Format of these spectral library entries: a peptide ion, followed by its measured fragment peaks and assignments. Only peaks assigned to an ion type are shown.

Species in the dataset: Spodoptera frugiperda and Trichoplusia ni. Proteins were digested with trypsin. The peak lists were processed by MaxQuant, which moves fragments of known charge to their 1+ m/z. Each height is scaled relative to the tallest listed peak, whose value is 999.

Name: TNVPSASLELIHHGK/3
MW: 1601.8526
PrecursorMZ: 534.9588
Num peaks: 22
110.072 365 H immonium
129.102 417 y1-H2O
130.087 119 y1-NH3
147.113 203 y1
186.124 74 y2-H2O
188.103 77 a2
198.087 65 b2-H2O
199.072 92 b2-NH3
204.134 91 y2
216.098 999 b2
315.167 61 b3
341.191 208 y3
343.161 57 int(PSAS)
478.253 154 y4
591.335 71 y5
644.853 67 y12²⁺
704.423 78 y6
833.462 104 y7
946.545 57 y8
1033.576 84 y9
1104.616 76 y10
1191.650 122 y11
Chance of being right: 99%

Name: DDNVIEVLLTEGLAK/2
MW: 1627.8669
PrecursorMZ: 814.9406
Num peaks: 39
129.102 229 y1-H2O
130.086 113 y1-NH3
147.113 184 y1
185.165 41 int(VI-CO)
186.124 144 int(NV-CO)
200.140 35 y2-H2O
201.123 101 y2-NH3
203.066 105 a2
213.160 37 int(VI)
214.118 79 int(NV)
215.139 91 int(LT)
218.150 185 y2
229.118 108 int(EV)
230.077 100 int(DN)
231.061 363 b2
231.097 31 int(TE)
242.149 30 int(GLA)
243.134 120 int(IE)
300.156 33 int(EGL)
317.110 85 a3
327.095 130 b3-H2O
329.148 31 int(DNV)
331.234 40 y3
342.202 154 int(VIE)
345.104 999 b3
388.255 348 y4
401.202 72 int(LTEG)
416.176 266 a4
444.172 486 b4
455.289 59 int(IEVL)
499.288 28 y5-H2O
517.298 156 y5
557.259 32 b5
618.346 375 y6
731.426 261 y7
844.515 281 y8
943.584 240 y9
1072.623 389 y10
1185.707 381 y11
Chance of being right: 99%

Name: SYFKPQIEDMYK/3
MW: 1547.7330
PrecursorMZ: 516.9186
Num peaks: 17
120.081 206 F immonium
129.102 995 y1-H2O
130.086 100 y1-NH3
136.076 522 Y immonium
147.113 154 y1
223.108 999 a2
251.102 62 b2
310.176 88 y2
339.202 65 int(PQI)
441.216 68 y3
468.247 39 int(PQIE)
556.245 66 y4
583.272 89 int(PQIED)
685.287 59 y5
798.369 97 y6
909.401 36 y7-NH3
1023.482 349 y8
Chance of being right: 99%

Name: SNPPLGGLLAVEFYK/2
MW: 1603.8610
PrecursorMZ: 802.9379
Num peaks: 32
120.081 609 F immonium
129.102 308 y1-H2O
130.086 209 y1-NH3
136.076 479 Y immonium
147.113 367 y1
157.133 71 int(LA-CO)
171.113 58 int(LG)
183.149 242 int(PL-CO)
185.128 62 int(LA)
195.113 62 int(PP)
201.123 88 int(VE-CO)
202.082 413 b2
211.144 130 int(PL)
212.103 62 int(NP)
228.134 71 int(LGG)
229.118 95 int(VE)
268.165 76 int(PLG)
300.153 181 int(AVE)
308.196 133 int(PPL)
310.176 263 y2
422.240 72 int(NPPL)
438.269 64 int(PLGGL)
457.247 170 y3
535.323 71 int(PPLGGL)
586.287 147 y4
685.356 84 y5
718.394 103 b8-H2O
756.399 85 y6
1096.605 329 y10
1209.686 139 y11
1306.742 388 y12
1403.794 999 y13
Chance of being right: 99%